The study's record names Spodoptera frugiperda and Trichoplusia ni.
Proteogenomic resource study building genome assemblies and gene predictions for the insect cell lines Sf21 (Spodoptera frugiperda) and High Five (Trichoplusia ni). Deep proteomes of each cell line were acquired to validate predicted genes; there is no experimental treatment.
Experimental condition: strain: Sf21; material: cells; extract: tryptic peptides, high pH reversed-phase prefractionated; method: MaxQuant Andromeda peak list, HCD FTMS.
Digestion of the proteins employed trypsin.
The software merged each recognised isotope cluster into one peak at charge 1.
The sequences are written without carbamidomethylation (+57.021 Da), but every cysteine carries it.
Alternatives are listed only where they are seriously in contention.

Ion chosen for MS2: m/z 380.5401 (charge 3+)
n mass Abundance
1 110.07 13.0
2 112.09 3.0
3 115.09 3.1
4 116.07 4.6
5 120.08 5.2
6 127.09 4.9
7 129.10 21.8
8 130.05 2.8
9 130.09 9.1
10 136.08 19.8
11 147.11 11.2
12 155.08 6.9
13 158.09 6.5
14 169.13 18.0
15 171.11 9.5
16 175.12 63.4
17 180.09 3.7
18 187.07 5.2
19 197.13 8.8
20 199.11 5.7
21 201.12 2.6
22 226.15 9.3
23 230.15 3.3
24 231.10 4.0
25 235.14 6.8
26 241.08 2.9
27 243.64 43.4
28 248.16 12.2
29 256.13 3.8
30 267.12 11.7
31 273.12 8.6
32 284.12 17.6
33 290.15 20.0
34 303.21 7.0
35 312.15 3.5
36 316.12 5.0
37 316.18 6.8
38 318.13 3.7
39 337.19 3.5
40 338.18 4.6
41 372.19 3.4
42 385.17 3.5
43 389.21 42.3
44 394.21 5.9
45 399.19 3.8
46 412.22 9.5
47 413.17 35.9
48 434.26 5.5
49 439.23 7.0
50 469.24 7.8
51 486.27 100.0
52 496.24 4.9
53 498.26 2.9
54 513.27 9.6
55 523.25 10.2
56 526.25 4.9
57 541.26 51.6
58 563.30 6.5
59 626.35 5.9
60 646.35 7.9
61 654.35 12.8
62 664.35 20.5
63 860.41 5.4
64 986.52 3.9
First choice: KPGEELPVDR, probability 99%
Mods: none
Calculated monoisotopic mass: 1138.5982 Da
Neutral mass: 1138.598 Da
Residues whose order the peaks leave open: K1-P2, G3-E4
What each peak is:
ion	m/z
R-NH3 immonium	112.09
internal PG-CO	127.09
internal PG	155.08
y1-NH3	158.09
internal PV-CO	169.13
y1	175.12
internal GE	187.07
internal PV	197.13
b2	226.15
y4++	243.64
y2-NH3	273.12
internal PGE	284.12
y2	290.15
internal PVD	312.15
internal GEE	316.12
y3-NH3	372.19
y3	389.21
b4-H2O	394.21
b4	412.22
internal PGEE	413.17
y4-NH3	469.24
y4	486.27
a5	513.27
b5-H2O	523.25
internal PGEEL	526.25
b5	541.26
a6	626.35
b6	654.35